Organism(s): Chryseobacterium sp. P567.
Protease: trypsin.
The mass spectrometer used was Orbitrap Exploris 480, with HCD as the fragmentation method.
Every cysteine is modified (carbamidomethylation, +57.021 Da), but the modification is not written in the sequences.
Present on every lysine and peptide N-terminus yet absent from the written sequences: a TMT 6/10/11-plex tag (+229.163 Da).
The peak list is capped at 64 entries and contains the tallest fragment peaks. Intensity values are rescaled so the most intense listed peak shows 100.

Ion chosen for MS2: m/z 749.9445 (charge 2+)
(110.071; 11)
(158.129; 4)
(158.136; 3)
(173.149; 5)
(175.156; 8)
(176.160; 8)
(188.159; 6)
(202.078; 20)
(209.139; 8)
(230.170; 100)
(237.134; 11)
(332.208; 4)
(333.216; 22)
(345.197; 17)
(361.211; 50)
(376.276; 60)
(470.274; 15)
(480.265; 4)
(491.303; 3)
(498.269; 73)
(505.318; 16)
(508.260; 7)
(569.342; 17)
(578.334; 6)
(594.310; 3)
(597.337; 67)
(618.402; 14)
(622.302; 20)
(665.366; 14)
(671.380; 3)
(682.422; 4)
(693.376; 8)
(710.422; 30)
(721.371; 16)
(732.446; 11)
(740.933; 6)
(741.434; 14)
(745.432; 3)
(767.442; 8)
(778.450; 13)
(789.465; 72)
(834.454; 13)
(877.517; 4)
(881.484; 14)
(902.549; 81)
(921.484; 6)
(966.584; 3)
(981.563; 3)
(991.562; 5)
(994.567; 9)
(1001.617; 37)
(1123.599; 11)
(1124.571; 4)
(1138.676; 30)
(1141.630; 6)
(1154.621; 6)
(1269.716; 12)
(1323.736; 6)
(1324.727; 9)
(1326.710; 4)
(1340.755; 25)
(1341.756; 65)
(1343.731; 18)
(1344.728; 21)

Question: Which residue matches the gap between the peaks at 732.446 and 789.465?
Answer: Subtraction gives 57.019, which matches the residue mass of glycine (G) (57.021).

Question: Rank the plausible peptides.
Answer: MHVIGNLEK (confidence 99%)

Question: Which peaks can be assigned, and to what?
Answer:
376.276,y1
505.318,y2
618.402,y3
732.446,y4
789.465,y5
902.549,y6
1001.617,y7
1138.676,y8
361.211,b1
498.269,b2
597.337,b3
710.422,b4
767.442,b5
881.484,b6
994.567,b7
333.216,a1
470.274,a2
569.342,a3
682.422,a4
740.933,precursor-H2O^2+
741.434,precursor-NH3^2+
209.139,int. HV-CO
237.134,int. HV
110.071,imm. H
230.170,intact tag

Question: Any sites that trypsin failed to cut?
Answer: It has none.

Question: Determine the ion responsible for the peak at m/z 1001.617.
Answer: At m/z 1001.617: y7, corresponding to the last 7 residues (VIGNLEK), charge 1+.

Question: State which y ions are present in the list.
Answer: y1, y2, y3, y4, y5, y6, y7 and y8.

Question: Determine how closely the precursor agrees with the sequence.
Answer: That is an error of +0.1 ppm, since the calculated m/z is 749.9444.